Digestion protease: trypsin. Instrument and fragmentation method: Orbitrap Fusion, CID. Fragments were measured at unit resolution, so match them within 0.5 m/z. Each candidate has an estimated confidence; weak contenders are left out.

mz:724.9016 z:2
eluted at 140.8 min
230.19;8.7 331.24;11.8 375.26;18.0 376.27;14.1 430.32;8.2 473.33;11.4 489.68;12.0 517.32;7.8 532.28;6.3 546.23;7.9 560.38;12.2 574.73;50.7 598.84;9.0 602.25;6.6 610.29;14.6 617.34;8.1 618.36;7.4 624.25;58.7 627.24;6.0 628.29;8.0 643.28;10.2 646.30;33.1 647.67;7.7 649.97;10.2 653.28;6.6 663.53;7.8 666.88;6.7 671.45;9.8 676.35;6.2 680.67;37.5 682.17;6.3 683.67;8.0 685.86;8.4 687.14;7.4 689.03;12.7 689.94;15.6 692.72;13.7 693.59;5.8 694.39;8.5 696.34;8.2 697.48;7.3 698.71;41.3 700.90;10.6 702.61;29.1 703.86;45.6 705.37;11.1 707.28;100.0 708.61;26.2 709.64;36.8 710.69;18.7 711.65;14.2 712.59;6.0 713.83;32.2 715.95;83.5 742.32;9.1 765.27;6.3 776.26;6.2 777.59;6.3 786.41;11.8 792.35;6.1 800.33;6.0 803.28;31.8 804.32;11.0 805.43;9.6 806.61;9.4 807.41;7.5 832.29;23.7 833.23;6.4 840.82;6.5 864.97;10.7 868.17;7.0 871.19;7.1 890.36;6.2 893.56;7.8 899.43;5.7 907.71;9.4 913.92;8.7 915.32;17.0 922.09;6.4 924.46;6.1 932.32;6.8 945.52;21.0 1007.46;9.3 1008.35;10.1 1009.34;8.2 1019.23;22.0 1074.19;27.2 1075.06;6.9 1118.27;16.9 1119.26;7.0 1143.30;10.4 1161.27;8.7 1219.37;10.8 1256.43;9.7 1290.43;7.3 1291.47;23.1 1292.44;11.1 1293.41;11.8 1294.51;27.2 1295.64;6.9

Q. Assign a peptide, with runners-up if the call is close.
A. [+229.1629]-TVSEWLESIR
Assignment confidence: 99%

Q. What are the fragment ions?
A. y3 (375.26); y5 (617.34); y6 (803.28); y7 (932.32); y8 (1019.23); y9 (1118.27); b1 (331.24); b2 (430.32); b3 (517.32); b4 (646.30); b5 (832.29); b6 (945.52); b8 (1161.27); y7-NH3 (915.32); b4-H2O (628.29); b8-H2O (1143.30); b9-H2O (1256.43); precursor-H2O++ (715.95); y6 M+1 (804.32); b5 M+1 (833.23); y9 M+1 (1119.26)

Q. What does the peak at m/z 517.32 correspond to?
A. At m/z 517.32: b3, corresponding to the first 3 residues (TVS), charge 1+.

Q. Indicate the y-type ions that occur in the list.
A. y3, y5, y6, y7, y8 and y9.

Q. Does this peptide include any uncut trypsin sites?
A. There are none.